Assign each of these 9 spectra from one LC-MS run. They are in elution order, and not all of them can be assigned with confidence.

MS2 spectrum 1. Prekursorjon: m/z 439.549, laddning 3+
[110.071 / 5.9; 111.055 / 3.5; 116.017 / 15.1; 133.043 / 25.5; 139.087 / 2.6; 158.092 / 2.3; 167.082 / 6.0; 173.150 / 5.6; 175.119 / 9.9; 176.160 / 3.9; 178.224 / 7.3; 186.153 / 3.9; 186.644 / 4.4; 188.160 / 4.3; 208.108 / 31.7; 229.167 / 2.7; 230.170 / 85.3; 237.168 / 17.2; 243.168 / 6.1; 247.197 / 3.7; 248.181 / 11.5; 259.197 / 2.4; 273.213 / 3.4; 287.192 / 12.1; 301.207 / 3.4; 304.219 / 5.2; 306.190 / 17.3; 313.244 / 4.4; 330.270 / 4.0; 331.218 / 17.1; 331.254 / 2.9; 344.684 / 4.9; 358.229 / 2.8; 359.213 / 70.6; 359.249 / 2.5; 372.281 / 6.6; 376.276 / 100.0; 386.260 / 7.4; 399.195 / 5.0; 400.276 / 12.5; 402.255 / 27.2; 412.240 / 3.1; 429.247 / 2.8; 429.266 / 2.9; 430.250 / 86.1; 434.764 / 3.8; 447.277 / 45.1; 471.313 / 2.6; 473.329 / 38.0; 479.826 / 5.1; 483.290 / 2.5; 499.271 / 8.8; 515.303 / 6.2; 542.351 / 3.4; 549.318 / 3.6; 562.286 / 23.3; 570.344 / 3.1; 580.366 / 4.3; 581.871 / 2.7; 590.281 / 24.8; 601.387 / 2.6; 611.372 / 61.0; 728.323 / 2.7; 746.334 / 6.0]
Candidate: [+229.1629]-EAC[+57.0215]SS[+79.9663]PK[+229.1629] [leaning] or [+229.1629]-EAC[+57.0215]S[+79.9663]SPK[+229.1629] [doubtful]
Species: Mus musculus
Peak assignments for the leading candidate: [(376.276, "y1"), (430.250, "b2"), (230.170, "intact tag"), (359.213, "b1"), (473.329, "y2"), (402.255, "a2"), (133.043, "immonium C(cam)"), (590.281, "b3"), (562.286, "a3"), (237.168, "y2++"), (331.218, "a1"), (746.334, "b5-H3PO4"), (542.351, "y3-H3PO4"), (412.240, "b2-H2O"), (359.249, "y1-NH3")]

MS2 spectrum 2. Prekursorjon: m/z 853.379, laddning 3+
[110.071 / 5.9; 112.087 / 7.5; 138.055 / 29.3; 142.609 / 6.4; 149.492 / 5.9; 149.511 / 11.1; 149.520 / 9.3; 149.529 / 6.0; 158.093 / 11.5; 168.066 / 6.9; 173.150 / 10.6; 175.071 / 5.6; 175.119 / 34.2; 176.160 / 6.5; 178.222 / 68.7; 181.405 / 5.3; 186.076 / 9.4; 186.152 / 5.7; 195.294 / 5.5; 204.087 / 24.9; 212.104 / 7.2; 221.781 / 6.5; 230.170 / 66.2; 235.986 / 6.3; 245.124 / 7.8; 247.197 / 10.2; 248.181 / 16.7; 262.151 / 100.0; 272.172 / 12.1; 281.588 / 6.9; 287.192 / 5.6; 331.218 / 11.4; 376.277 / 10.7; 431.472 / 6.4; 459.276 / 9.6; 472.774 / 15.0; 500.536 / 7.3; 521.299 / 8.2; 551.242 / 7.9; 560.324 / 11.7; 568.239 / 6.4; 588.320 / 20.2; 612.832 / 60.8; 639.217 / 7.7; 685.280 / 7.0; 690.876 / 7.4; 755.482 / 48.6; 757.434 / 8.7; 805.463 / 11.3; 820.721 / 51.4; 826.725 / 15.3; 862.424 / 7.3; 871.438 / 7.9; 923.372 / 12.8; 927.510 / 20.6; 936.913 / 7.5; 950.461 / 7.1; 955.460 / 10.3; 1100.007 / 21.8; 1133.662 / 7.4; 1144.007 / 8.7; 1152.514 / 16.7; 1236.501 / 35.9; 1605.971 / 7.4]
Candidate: [+229.1629]-TQEISRPNS[+79.9663]PSEGEGESSDSR [confident]
Modifications: a TMT 6/10/11-plex tag on the N-terminus and phosphorylation on S9
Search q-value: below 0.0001
Species: Mus musculus
Peak assignments: [(262.151, "y2"), (230.170, "intact tag"), (612.832, "b9-H3PO4++"), (820.721, "p-H3PO4+++"), (1236.501, "y12"), (175.119, "y1"), (1100.007, "b19-H3PO4++"), (927.510, "b6-NH3"), (588.320, "b3"), (472.774, "b6++"), (923.372, "y9"), (560.324, "a3"), (158.093, "y1-NH3"), (331.218, "b1"), (955.460, "b16-H3PO4++"), (459.276, "b2"), (521.299, "b7++"), (551.242, "y5"), (245.124, "y2-NH3"), (112.087, "immonium R-NH3"), (936.913, "y18-H3PO4++"), (862.424, "b14-H3PO4++"), (212.104, "internal-PN"), (175.071, "internal-SS")]

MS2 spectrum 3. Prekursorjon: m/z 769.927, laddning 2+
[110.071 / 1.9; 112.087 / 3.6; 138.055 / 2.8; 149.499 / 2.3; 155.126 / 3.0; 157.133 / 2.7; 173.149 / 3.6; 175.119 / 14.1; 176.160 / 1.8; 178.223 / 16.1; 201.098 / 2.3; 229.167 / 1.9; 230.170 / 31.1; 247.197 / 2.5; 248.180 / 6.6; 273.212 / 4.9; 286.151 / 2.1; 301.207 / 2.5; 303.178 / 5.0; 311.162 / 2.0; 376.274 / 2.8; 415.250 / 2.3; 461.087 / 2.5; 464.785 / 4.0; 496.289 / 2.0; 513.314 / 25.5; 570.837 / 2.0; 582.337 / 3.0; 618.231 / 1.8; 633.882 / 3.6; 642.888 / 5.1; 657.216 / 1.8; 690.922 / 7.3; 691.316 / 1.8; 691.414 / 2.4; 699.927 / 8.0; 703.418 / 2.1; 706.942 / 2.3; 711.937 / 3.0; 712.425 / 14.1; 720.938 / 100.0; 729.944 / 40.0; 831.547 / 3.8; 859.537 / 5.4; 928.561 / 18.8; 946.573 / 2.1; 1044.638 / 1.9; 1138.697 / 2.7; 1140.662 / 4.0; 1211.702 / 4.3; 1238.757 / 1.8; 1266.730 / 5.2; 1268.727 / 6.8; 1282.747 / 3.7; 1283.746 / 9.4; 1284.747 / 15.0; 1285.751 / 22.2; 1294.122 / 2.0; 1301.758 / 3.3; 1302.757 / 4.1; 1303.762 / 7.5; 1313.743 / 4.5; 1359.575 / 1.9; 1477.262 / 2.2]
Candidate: [+229.1629]-ANSK[+229.1629]S[+79.9663]PLQR [confident]
Modifications: a TMT 6/10/11-plex tag on the N-terminus, a TMT 6/10/11-plex tag on K4 and phosphorylation on S5
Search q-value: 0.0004
Species: Mus musculus
Peak assignments: [(720.938, "p-H3PO4++"), (230.170, "intact tag"), (513.314, "y4"), (928.561, "b5-H3PO4"), (175.119, "y1"), (859.537, "b4"), (303.178, "y2"), (273.212, "a1"), (464.785, "b5-H3PO4++"), (1140.662, "y8-H3PO4"), (831.547, "a4"), (633.882, "b8-H3PO4++"), (112.087, "immonium R-NH3"), (582.337, "y5-H3PO4"), (1138.697, "b7-H3PO4"), (301.207, "b1"), (415.250, "b2"), (286.151, "y2-NH3"), (496.289, "y4-NH3"), (570.837, "y8-H3PO4++")]

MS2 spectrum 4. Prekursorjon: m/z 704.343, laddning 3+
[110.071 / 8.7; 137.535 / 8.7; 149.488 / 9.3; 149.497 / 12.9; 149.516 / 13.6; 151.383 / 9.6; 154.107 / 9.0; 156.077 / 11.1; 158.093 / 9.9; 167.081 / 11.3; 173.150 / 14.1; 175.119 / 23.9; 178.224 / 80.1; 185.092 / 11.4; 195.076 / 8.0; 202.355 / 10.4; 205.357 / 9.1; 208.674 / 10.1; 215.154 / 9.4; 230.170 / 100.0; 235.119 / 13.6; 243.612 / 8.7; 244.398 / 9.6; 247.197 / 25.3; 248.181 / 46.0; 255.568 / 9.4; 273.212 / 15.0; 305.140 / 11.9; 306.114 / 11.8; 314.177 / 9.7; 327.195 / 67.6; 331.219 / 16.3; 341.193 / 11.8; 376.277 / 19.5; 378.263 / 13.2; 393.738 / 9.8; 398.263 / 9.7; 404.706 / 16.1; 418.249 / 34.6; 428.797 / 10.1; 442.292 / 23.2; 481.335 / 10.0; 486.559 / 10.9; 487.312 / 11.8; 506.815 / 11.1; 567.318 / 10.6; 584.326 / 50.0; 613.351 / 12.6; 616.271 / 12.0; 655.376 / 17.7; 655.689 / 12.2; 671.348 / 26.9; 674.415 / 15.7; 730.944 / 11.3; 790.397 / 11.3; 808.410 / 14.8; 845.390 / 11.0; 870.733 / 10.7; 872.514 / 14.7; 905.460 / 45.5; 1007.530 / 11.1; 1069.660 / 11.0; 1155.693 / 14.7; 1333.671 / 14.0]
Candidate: [+229.1629]-TSPS[+79.9663]PPTQTPHQEAAPR [fairly confident]
Modifications: a TMT 6/10/11-plex tag on the N-terminus and phosphorylation on S4
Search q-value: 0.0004
Species: Mus musculus
Peak assignments: [(230.170, "intact tag"), (584.326, "b4-H3PO4"), (905.460, "y8"), (418.249, "b2"), (671.348, "y6"), (175.119, "y1"), (331.219, "b1"), (404.706, "y7++"), (808.410, "y7"), (487.312, "a3"), (790.397, "y7-H2O"), (1007.530, "b8-H3PO4"), (158.093, "y1-NH3"), (110.071, "immonium H")]

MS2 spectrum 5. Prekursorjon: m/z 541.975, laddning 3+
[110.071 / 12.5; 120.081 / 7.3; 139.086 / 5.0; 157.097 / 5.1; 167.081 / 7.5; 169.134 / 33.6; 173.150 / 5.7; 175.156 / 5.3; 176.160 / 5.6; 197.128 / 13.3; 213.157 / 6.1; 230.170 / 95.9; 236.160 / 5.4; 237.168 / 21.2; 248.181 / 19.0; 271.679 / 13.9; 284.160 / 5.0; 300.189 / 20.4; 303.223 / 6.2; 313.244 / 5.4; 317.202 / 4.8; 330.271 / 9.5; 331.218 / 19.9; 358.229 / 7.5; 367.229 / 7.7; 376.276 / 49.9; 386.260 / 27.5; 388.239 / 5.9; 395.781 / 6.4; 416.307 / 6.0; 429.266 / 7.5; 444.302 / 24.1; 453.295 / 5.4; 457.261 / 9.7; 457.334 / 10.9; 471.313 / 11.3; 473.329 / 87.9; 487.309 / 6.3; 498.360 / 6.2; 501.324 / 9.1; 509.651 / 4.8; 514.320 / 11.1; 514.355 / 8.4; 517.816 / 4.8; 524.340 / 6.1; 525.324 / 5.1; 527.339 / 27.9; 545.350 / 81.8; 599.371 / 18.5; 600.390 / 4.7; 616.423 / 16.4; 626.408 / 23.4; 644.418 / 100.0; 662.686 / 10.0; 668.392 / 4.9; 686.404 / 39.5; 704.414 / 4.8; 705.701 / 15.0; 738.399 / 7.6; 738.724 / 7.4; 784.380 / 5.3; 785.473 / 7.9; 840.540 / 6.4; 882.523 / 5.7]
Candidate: [+229.1629]-TITVPVSGS[+79.9663]PK[+229.1629] [confident]
Modifications: a TMT 6/10/11-plex tag on the N-terminus, phosphorylation on S9 and a TMT 6/10/11-plex tag on K11
Species: Mus musculus
Peak assignments: [(644.418, "b4"), (230.170, "intact tag"), (473.329, "y2"), (545.350, "b3"), (376.276, "y1"), (686.404, "y5-H3PO4"), (169.134, "internal-VP-CO"), (527.339, "b3-H2O"), (444.302, "b2"), (626.408, "b4-H2O"), (237.168, "y2++"), (300.189, "y4-H3PO4++"), (331.218, "b1"), (599.371, "y4-H3PO4"), (616.423, "a4"), (271.679, "y3-H3PO4++"), (197.128, "internal-VP"), (785.473, "y6-H3PO4"), (840.540, "b6"), (303.223, "a1"), (416.307, "a2"), (882.523, "y7-H3PO4"), (784.380, "y5"), (284.160, "internal-PVS")]

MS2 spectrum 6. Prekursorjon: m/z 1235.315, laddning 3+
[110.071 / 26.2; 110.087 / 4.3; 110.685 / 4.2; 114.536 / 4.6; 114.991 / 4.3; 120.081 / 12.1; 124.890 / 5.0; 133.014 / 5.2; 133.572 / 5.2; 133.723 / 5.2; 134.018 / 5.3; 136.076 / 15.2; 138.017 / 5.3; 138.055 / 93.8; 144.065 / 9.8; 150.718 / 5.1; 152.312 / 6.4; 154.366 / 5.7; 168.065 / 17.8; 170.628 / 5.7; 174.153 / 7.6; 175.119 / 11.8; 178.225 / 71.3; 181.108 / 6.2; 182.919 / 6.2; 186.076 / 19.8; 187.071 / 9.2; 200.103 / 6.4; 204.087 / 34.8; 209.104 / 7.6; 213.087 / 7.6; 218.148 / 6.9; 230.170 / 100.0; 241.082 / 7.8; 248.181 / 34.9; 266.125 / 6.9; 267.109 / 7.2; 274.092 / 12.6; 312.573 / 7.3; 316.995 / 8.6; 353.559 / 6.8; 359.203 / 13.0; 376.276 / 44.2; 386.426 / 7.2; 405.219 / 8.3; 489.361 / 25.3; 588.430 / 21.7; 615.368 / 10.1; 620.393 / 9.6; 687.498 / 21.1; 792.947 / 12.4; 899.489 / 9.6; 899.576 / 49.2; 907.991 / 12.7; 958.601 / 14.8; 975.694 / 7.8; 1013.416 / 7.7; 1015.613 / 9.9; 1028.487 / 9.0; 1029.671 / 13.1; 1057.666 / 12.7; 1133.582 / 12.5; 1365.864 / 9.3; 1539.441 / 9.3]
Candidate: [+229.1629]-IK[+229.1629]EEVLS[+79.9663]ESETEAHQDAAALDPDVVIK[+229.1629] [leaning] or [+229.1629]-IK[+229.1629]EEVLSES[+79.9663]ETEAHQDAAALDPDVVIK[+229.1629] [doubtful]
Species: Mus musculus
Peak assignments for the leading candidate: [(230.170, "intact tag"), (899.576, "y6"), (376.276, "y1"), (110.071, "immonium H"), (489.361, "y2"), (588.430, "y3"), (687.498, "y4"), (958.601, "b4"), (1029.671, "a5"), (907.991, "b12-H3PO4++"), (1057.666, "b5"), (1133.582, "b16-H3PO4++"), (792.947, "b10-H3PO4++"), (620.393, "b7-H3PO4++")]

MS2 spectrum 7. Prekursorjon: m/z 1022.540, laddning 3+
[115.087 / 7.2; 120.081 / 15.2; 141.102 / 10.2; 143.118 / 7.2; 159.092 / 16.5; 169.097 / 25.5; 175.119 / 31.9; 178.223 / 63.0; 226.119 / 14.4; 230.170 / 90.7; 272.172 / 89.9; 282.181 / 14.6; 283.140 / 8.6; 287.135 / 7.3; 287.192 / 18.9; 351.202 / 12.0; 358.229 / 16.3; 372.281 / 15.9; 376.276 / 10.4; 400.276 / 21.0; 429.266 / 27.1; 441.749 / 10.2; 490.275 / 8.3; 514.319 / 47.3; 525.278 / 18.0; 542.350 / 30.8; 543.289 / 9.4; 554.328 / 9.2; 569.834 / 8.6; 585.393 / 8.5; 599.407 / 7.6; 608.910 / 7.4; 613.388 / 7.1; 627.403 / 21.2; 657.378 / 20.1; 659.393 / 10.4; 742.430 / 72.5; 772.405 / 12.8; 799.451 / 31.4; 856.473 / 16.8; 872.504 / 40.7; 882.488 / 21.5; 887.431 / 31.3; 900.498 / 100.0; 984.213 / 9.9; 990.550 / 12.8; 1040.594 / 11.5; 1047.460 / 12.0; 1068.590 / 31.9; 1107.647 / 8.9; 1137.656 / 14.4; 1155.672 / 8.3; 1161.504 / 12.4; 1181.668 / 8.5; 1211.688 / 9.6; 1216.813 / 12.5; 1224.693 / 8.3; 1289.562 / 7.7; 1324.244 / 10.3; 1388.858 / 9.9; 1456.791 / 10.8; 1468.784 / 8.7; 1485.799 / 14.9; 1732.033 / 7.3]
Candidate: [+229.1629]-GLNLDGTPALSTLGGFSPASK[+229.1629]PSS[+79.9663]PR [tentative] or [+229.1629]-GLNLDGTPALSTLGGFS[+79.9663]PASK[+229.1629]PSSPR [doubtful] or [+229.1629]-GLNLDGTPALSTLGGFSPAS[+79.9663]K[+229.1629]PSSPR [doubtful] or [+229.1629]-GLNLDGTPALSTLGGFSPASK[+229.1629]PS[+79.9663]SPR [doubtful]
Species: Mus musculus
Peak assignments for the leading candidate: [(900.498, "b7"), (230.170, "intact tag"), (272.172, "y2"), (742.430, "b5"), (514.319, "b3"), (872.504, "a7"), (175.119, "y1"), (1068.590, "b9"), (799.451, "b6"), (542.350, "internal-SK[+229.1629]P"), (169.097, "internal-PA"), (882.488, "b7-H2O"), (627.403, "b4"), (400.276, "b2"), (287.192, "b1"), (525.278, "y5-H3PO4"), (372.281, "a2"), (120.081, "immonium F"), (1485.799, "y13-H3PO4"), (282.181, "internal-PAL"), (1137.656, "y9-H3PO4"), (1040.594, "a9"), (141.102, "internal-PA-CO"), (1181.668, "b10"), (1224.693, "y10-H3PO4"), (599.407, "a4"), (613.388, "internal-PASK[+229.1629]")]

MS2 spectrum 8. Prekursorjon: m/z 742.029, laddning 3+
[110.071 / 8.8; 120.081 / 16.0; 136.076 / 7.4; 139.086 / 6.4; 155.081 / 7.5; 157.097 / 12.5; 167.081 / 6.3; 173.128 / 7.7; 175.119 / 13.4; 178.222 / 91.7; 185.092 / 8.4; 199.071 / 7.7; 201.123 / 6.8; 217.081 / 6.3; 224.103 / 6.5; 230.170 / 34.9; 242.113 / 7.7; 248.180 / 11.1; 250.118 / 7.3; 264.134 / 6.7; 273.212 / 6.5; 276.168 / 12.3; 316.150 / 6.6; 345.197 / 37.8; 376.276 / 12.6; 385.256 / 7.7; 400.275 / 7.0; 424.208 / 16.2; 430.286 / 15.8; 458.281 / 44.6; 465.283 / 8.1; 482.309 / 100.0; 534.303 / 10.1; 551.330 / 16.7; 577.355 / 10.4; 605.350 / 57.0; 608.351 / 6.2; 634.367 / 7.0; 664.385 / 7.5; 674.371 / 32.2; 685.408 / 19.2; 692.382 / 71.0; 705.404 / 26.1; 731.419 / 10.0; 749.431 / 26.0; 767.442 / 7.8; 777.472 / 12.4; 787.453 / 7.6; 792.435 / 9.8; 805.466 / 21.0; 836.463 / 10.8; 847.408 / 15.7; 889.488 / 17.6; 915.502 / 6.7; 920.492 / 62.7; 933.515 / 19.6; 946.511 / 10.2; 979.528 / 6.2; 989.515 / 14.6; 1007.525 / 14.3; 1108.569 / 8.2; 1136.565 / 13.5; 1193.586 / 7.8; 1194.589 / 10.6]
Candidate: [+229.1629]-DLFSLDSEGPSPTS[+79.9663]PPLR [confident]
Modifications: a TMT 6/10/11-plex tag on the N-terminus and phosphorylation on S14
Species: Mus musculus
Peak assignments: [(482.309, "y4"), (692.382, "b4"), (920.492, "b6"), (605.350, "b3"), (458.281, "b2"), (345.197, "b1"), (230.170, "intact tag"), (674.371, "b4-H2O"), (749.431, "y7-H3PO4"), (805.466, "b5"), (933.515, "y9-H3PO4"), (551.330, "y5-H3PO4"), (424.208, "y7++"), (120.081, "immonium F"), (430.286, "a2"), (847.408, "y7"), (989.515, "b7-H2O"), (1007.525, "b7"), (1136.565, "b8"), (175.119, "y1"), (157.097, "internal-PS-CO"), (777.472, "a5"), (276.168, "y5-H3PO4++"), (836.463, "y8-H3PO4"), (1194.589, "b9 iso1"), (577.355, "a3"), (185.092, "internal-PS"), (1108.569, "a8"), (465.283, "y4-NH3"), (1193.586, "b9"), (199.071, "internal-SE-H2O"), (385.256, "y3"), (173.128, "internal-SL-CO"), (242.113, "internal-GPS"), (787.453, "b5-H2O"), (155.081, "internal-GP"), (664.385, "a4"), (201.123, "internal-SL"), (316.150, "y5-H2O++"), (224.103, "internal-GPS-H2O"), (217.081, "internal-SE"), (167.081, "internal-PS-H2O"), (979.528, "a7")]

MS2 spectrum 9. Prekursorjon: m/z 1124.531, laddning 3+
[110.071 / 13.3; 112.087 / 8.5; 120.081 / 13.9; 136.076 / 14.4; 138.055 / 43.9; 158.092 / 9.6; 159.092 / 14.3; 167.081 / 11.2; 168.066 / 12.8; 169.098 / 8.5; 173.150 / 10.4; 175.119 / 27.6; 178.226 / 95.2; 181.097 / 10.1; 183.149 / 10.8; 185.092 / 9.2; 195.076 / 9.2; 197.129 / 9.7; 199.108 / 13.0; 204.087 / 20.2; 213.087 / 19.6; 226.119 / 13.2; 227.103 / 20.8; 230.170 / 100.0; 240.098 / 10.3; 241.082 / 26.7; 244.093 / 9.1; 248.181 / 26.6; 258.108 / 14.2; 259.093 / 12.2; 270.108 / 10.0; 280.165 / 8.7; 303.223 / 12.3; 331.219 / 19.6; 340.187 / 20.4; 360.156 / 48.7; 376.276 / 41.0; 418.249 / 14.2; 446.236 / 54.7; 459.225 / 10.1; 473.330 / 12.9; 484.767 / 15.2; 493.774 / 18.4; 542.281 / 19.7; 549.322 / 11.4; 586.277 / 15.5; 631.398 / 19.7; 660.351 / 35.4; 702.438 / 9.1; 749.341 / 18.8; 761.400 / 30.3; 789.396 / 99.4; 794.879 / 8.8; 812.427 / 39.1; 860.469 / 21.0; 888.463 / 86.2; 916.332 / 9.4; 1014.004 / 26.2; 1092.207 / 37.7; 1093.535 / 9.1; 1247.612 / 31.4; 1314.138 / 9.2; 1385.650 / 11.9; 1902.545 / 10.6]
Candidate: [+229.1629]-TSNQEVPFDVPELWFGDDRPSLS[+79.9663]PSSR [leaning] or [+229.1629]-TSNQEVPFDVPELWFGDDRPS[+79.9663]LSPSSR [doubtful]
Species: Mus musculus
Peak assignments for the leading candidate: [(230.170, "intact tag"), (789.396, "b5"), (888.463, "b6"), (446.236, "y4"), (360.156, "internal-PFD"), (812.427, "y8-H3PO4"), (660.351, "b4"), (1247.612, "b9"), (761.400, "a5"), (175.119, "y1"), (1014.004, "y18-H3PO4++"), (860.469, "a6"), (340.187, "internal-PEL"), (542.281, "y10-H3PO4++"), (331.219, "b1"), (484.767, "y9-H3PO4++"), (159.092, "immonium W"), (418.249, "b2"), (120.081, "immonium F"), (303.223, "a1"), (459.225, "internal-VPFD"), (158.092, "y1-NH3"), (794.879, "y14-H3PO4++"), (112.087, "immonium R-NH3")]

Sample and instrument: The biological source of the sample is Mus musculus. Recorded for this sample: strain: mouse embryonic fibroblasts; material: cells; medium: 25 mM glucose medium; extract: Fe-NTA phosphopeptide enrichment; mixed genotypes: IRE1 knockout and IRE1 knockout with IRE1-HA re-expression. Cleaved with trypsin. Instrument used: Orbitrap Fusion Lumos. Fragmentation used: HCD.